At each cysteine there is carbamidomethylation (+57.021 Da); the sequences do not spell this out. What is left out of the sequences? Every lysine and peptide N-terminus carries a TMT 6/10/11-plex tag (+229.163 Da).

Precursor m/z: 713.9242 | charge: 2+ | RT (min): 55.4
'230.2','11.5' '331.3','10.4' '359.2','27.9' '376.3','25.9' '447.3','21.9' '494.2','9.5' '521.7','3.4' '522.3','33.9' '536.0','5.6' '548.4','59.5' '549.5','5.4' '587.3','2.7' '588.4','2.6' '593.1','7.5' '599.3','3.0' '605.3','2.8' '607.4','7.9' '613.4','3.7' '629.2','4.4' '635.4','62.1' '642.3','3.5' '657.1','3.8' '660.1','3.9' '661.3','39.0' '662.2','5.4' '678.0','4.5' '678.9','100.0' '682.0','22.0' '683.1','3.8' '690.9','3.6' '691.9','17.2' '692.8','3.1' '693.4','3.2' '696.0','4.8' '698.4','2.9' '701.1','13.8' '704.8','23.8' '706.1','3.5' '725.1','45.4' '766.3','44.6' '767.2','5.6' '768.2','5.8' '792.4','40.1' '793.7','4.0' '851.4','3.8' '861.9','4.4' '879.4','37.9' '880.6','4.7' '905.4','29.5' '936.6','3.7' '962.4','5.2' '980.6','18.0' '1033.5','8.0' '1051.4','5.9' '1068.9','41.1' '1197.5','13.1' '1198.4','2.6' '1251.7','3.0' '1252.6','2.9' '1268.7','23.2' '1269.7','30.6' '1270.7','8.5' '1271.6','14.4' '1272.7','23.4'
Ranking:
- EYLMITAK (prob. 99%)
Elemental formula: C60[13C]8H113N11[15N]2O17S | Precursor error: +2.2 ppm | Matched intensity: 56% | From protein: Hydroxylysine kinase (Hykk, Q5U5V2) | Residues: 335-342 | Protein's organism: Mus musculus | Neutral mass: 1425.834 Da
Fragment ions: 331.3: a1 or y4++, 359.2: b1, 376.3: y1, 447.3: y2, 494.2: a2, 522.3: b2, 548.4: y3, 549.5: y3 13C, 607.4: a3, 635.4: b3, 661.3: y4, 662.2: y4 13C, 704.8: prec-H2O++, 766.3: b4, 767.2: b4 13C, 792.4: y5, 851.4: a5, 879.4: b5, 905.4: y6, 962.4: b6-H2O, 980.6: b6, 1033.5: b7-H2O, 1068.9: y7

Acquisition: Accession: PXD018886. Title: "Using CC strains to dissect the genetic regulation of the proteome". The sample analysed here came from Mus musculus. Recorded for this sample: material: liver; strain: Collaborative Cross inbred strains (mixed); mixed: 10 Collaborative Cross mice of both sexes plus pooled reference channel. Enzyme used for proteolysis: trypsin. Acquisition: CID on Orbitrap Fusion Lumos. Fragment masses are of low resolution, good to about 0.5 m/z.